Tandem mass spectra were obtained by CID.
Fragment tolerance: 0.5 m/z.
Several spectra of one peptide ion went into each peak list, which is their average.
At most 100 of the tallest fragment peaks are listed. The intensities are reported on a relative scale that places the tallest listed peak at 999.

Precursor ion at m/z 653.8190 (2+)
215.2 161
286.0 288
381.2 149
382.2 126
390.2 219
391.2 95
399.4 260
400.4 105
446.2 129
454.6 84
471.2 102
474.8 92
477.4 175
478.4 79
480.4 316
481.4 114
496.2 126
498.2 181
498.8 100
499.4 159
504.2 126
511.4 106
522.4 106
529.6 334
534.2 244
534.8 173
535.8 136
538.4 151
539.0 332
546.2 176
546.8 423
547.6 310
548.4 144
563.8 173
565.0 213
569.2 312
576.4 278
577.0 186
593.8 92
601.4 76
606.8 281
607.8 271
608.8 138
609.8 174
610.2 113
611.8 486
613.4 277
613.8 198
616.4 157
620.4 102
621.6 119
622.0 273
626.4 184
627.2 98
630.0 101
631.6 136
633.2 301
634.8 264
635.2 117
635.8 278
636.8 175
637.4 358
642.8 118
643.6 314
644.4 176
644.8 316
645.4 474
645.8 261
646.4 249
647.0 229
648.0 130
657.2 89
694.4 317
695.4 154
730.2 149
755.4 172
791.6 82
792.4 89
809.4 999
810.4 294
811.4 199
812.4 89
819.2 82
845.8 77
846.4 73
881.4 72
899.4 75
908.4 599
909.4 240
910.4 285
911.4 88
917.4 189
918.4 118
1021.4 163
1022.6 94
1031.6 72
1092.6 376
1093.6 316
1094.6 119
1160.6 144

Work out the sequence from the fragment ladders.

Converting the precursor at m/z 653.8190 (2+) to neutral mass gives 1305.623 Da.

Reading the y ions from the C-terminus, with water plus a proton (19.018) as the start:
y 390.2: +371.2 = a gap, left open
y 477.4: +87.2 = S
y 534.2: +56.8 = G
y 694.4: +160.2 = maybe C + G; order not shown
y 809.4: +115.0 = D
y 908.4: +99.0 = V
y 1021.4: +113.0 = L/I
y 1092.6: +71.2 = A
Delta mass, final y ion to intact peptide (MH+): 214.0 = maybe D + V, or L/I + T; order not shown

b ladder (N-terminus first), start = proton (1.007):
b2 215.2: +214.2 = maybe D + V, or L/I + T; order not shown
b4 399.4: +184.2 = maybe A + L/I, or P + S; order not shown
b6 613.4: +214.0 = maybe D + V, or L/I + T; order not shown
b 917.4: +304.0 = a gap, left open
b 1031.6: +114.2 = N
b 1160.6: +129.0 = E
Difference between MH+ less water and the last b ion: 128.0 = K/Q

These steps get as far as {214.2}ALVD{160.2}GSNE(K/Q), leaving the gaps open. Any L could be I.

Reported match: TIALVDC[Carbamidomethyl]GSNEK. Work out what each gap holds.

TI weighs 214.132, for the gap of 214.2.
C[Carbamidomethyl] weighs 160.031, for the gap of 160.2.
Its calculated mass is 1305.623 Da, and the precursor gives 1305.623.

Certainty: 0.99
Peak annotations: [(809.4, "y7"), (908.4, "y8"), (546.8, "y10^2"), (1092.6, "y10"), (694.4, "y6"), (480.4, "b5-H2O"), (1093.6, "y10 M+1"), (644.8, "p-H2O^2"), (810.4, "y7 M+1"), (613.4, "b6"), (399.4, "b4"), (534.2, "y5"), (909.4, "y8 M+1"), (390.2, "y3"), (917.4, "b9"), (477.4, "y4"), (755.4, "b7-H2O"), (1021.4, "y9"), (215.2, "b2"), (695.4, "y6 M+1"), (1160.6, "b11"), (918.4, "b9 M+1"), (481.4, "b5-H2O M+1"), (511.4, "y9^2"), (1022.6, "y9 M+1"), (899.4, "b9-H2O"), (1031.6, "b10")]